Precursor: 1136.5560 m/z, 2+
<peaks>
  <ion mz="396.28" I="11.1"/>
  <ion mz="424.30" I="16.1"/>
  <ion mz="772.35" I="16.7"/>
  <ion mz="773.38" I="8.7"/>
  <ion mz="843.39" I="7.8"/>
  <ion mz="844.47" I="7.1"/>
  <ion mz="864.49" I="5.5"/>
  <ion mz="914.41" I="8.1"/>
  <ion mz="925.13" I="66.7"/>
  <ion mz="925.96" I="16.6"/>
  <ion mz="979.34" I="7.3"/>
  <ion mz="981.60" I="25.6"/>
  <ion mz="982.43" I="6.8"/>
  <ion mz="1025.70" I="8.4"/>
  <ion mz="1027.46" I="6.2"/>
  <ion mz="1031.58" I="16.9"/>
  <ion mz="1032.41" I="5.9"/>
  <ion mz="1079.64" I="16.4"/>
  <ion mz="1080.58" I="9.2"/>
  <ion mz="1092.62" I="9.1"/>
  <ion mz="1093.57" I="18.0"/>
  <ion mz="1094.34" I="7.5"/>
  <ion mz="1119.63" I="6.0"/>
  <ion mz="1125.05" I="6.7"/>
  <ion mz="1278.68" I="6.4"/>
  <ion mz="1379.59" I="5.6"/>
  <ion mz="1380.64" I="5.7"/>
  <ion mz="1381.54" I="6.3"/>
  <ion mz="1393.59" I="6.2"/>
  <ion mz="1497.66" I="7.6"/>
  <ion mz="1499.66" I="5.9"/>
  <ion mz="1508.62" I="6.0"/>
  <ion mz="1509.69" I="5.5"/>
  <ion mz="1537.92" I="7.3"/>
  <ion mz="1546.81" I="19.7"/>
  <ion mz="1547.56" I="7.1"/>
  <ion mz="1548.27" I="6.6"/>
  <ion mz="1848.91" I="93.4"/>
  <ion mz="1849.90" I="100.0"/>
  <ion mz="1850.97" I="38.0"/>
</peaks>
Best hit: GGPVIPNEDN(+0.98)SVLDYAWVTPK
Certainty: 80%
Next best: another sequence or form (20%)
Peak annotations: y7 (864.49) | y8 +D (979.34) | y9 +L (1092.62) | y11 +SV (1278.68) | y12 +N(+0.98) (1393.59) | y13 +D (1508.62) | y16 +PNE (1848.91) | y16²⁺ (925.13) | y17²⁺ +I (981.60) | y19²⁺ +PV (1079.64) | b5 (424.30) | a5 (396.28) | a14 (1380.64) | y13+i (1509.69) | y16+i (1849.90)

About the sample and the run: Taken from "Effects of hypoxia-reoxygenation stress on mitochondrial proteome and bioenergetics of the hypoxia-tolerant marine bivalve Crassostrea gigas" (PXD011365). Sample: Magallana gigas. Sample conditions: material: gill mitochondria; extract: phosphoprotein-enriched mitochondrial proteins. Peptides were produced with trypsin as the protease. Fragment m/z values are accurate only to about 0.5.